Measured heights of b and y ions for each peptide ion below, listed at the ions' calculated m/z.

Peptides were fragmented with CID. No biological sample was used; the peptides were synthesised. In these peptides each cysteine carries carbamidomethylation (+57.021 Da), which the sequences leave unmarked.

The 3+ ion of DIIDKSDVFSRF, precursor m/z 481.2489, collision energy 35
166.086 -> I=4 = y1
205.113 -> I=1 = y3++
229.118 -> I=16 = b2
278.648 -> I=8 = y4++
293.166 -> I=1 = b5++
322.187 -> I=1 = y2
328.182 -> I=3 = y5++
336.682 -> I=1 = b6++
342.202 -> I=3 = b3
385.695 -> I=1 = y6++
394.195 -> I=1 = b7++
409.219 -> I=6 = y3
429.211 -> I=1 = y7++
443.729 -> I=9 = b8++
457.229 -> I=1 = b4
493.259 -> I=1 = y8++
517.264 -> I=1 = b9++
550.772 -> I=8 = y9++
556.288 -> I=14 = y4
560.780 -> I=1 = b10++
585.324 -> I=1 = b5
607.314 -> I=100 = y10++
638.830 -> I=8 = b11++
655.356 -> I=1 = y5
672.356 -> I=1 = b6
770.383 -> I=1 = y6
787.383 -> I=3 = b7
857.415 -> I=1 = y7
886.452 -> I=3 = b8

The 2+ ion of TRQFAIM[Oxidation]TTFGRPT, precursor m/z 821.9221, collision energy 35
258.156 -> I=7 = b2
373.219 -> I=5 = y3
386.215 -> I=4 = b3
390.206 -> I=1 = y7++
430.241 -> I=5 = y4
483.247 -> I=1 = b8++
520.266 -> I=1 = y9++
533.283 -> I=7 = b4
577.309 -> I=12 = y5
604.320 -> I=8 = b5
607.305 -> I=5 = b10++
629.318 -> I=5 = y11++
678.357 -> I=8 = y6
693.348 -> I=5 = y12++
713.867 -> I=100 = b12++
717.404 -> I=17 = b6
762.393 -> I=39 = b13++
771.398 -> I=37 = y13++
779.405 -> I=11 = y7
864.440 -> I=6 = b7
926.440 -> I=10 = y8
965.487 -> I=3 = b8
1039.524 -> I=9 = y9
1066.535 -> I=6 = b9
1110.561 -> I=8 = y10
1213.603 -> I=5 = b10
1257.630 -> I=5 = y11
1270.625 -> I=3 = b11
1385.688 -> I=10 = y12
1426.726 -> I=1 = b12
1523.779 -> I=1 = b13

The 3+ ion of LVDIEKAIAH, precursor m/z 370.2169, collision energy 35
156.077 -> I=3 = y1
206.121 -> I=1 = y4++
213.160 -> I=12 = b2
227.114 -> I=1 = y2
270.169 -> I=1 = y5++
328.187 -> I=2 = b3
334.690 -> I=1 = y6++
340.198 -> I=1 = y3
349.708 -> I=1 = b6++
385.226 -> I=1 = b7++
391.232 -> I=6 = y7++
411.235 -> I=3 = y4
441.271 -> I=1 = b4
448.745 -> I=100 = y8++
477.287 -> I=1 = b9++
498.280 -> I=37 = y9++
539.330 -> I=1 = y5
570.313 -> I=1 = b5
668.373 -> I=1 = y6
698.408 -> I=1 = b6
769.445 -> I=1 = b7
781.457 -> I=1 = y7
882.529 -> I=1 = b8
953.567 -> I=1 = b9